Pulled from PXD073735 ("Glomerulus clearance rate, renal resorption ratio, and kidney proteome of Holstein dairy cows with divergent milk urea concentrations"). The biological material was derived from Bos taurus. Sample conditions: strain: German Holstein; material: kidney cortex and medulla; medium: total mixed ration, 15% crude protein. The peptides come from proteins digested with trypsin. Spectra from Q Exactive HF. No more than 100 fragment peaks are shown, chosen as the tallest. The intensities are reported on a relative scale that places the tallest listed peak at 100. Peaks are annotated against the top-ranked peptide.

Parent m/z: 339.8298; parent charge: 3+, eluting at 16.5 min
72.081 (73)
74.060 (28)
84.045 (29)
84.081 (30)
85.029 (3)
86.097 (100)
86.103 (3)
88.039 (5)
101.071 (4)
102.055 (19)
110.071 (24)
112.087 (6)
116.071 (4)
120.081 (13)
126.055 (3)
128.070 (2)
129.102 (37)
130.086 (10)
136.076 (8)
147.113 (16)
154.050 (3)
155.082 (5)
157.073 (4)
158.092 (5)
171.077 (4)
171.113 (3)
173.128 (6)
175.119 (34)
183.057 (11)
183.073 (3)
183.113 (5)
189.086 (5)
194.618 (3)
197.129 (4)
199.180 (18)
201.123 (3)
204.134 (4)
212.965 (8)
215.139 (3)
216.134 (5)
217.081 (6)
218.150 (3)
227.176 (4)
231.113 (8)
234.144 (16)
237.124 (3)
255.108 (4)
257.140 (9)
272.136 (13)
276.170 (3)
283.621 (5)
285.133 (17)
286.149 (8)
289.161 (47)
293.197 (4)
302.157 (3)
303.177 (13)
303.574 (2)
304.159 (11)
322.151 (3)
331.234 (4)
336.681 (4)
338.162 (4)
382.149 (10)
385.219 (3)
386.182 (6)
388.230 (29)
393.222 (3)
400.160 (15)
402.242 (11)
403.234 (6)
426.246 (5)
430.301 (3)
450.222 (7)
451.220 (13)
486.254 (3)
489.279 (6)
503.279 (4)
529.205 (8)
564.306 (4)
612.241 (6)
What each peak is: 175.119 = y1 | 289.161 = y2 | 388.230 = y3 | 194.618 = y3^2+ | 489.279 = y4 | 285.133 = b2 | 400.160 = b3 | 529.205 = b4 | 158.092 = y1-17 | 272.136 = y2-17 | 382.149 = b3-18 | 612.241 = b5-18 | 257.140 = a2 | 72.081 = immonium V | 74.060 = immonium T | 84.045 = immonium E-18 | 88.039 = immonium D | 102.055 = immonium E | 110.071 = immonium H | 112.087 = immonium R-17 | 120.081 = immonium F
Likeliest peptide: HFDETVNR
Confidence: 99%
Formula: C43H64N14O15
Error: +0.0 ppm
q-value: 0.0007
Protein match: Dolichyl-diphosphooligosaccharide--protein glycosyltransferase subunit 1 (RPN1, A0AAA9TFB6)
Protein's organism: Bos taurus